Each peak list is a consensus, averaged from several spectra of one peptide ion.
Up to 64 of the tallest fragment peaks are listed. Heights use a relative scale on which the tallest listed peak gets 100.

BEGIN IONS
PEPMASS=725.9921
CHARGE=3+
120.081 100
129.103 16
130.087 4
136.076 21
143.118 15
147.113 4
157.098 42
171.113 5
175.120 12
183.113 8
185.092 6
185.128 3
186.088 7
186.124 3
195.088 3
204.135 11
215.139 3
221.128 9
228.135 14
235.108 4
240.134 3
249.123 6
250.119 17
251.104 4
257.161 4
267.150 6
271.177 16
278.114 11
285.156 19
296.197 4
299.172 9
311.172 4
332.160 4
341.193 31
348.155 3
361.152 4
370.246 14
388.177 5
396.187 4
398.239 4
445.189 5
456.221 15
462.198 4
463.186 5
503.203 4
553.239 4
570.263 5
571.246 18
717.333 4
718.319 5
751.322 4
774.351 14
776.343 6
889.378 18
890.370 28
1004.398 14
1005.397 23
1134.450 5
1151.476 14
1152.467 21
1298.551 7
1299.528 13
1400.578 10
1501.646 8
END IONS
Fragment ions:
imm(F): 120.081
a2: 129.103
y1-NH3: 130.087
imm(Y): 136.076
int(GI-CO): 143.118
y1: 147.113
b2: 157.098
int(GI): 171.113
int(GAG): 186.088
y2-H2O: 186.124
int(HG): 195.088
y2: 204.135
int(TF-CO): 221.128
b3: 228.135
int(TF): 249.123
int(NY-CO): 250.119
a4: 257.161
b4-H2O: 267.150
int(NY): 278.114
b4: 285.156
int(GAGI): 299.172
y3: 341.193
a5: 370.246
y7++: 388.177
int(TFF): 396.187
b5: 398.239
y4: 456.221
y9++: 503.203
y5-H2O: 553.239
y5: 571.246
y6: 718.319
y13++: 751.322
y8: 890.370
y9: 1005.397
y10-H2O: 1134.450
y10: 1152.467
y11: 1299.528
y12: 1400.578
y13: 1501.646
Top candidate: VGAGINYTTFFDN[Deamidated]GFN[Deamidated]DHGK (prob. 90%); or VGAGIN[Deamidated]YTTFFDN[Deamidated]GFNDHGK (prob. 10%)
Modified residues: deamidation on N13 and deamidation on N16
Monoisotopic mass: 2174.9545 Da
Cleavages seen: 17 of 19
Taxon: Escherichia coli

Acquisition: Taxonomy: Escherichia coli. MS/MS fragmentation: HCD.